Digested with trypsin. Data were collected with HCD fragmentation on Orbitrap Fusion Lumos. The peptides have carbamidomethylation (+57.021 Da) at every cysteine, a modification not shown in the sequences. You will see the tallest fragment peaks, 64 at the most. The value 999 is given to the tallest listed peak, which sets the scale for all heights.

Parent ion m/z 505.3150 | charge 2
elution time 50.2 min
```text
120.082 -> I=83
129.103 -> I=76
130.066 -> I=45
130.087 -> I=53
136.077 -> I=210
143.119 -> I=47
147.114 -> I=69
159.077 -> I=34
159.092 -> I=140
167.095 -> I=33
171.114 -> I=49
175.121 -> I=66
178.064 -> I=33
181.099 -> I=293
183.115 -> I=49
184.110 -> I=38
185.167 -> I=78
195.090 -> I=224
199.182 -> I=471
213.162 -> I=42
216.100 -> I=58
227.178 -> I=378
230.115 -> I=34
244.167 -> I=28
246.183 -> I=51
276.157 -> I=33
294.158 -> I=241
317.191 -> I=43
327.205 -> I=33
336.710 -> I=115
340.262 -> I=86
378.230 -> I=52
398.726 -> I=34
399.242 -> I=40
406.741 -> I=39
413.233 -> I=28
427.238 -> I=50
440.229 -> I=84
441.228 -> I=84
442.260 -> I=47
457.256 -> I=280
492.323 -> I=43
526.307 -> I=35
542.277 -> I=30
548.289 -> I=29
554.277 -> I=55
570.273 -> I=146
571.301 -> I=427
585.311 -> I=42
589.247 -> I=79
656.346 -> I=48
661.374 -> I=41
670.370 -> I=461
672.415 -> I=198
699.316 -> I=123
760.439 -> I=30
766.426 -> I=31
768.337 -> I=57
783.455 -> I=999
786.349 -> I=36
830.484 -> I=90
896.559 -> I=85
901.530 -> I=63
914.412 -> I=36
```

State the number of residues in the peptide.
Number of residues: 9.

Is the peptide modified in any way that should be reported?
The answer is no.

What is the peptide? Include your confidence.
  IILVNPANR (99%)

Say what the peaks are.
{"175.121": "y1", "457.256": "y4", "571.301": "y5", "670.370": "y6", "783.455": "y7", "227.178": "b2", "340.262": "b3", "440.229": "y4-NH3", "554.277": "y5-NH3", "766.426": "y7-NH3", "199.182": "a2", "185.167": "int(LV-CO)", "213.162": "int(LV)", "327.205": "int(LVN)"}

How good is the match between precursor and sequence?
We calculate m/z 505.3113, so the error is +7.4 ppm.

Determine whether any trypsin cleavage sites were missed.
There are none.

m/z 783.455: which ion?
It is y7 at m/z 783.455: the last 7 residues (LVNPANR), charge 1+.

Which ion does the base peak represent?
The m/z 783.455 peak is y7, meaning the last 7 residues (LVNPANR), charge 1+.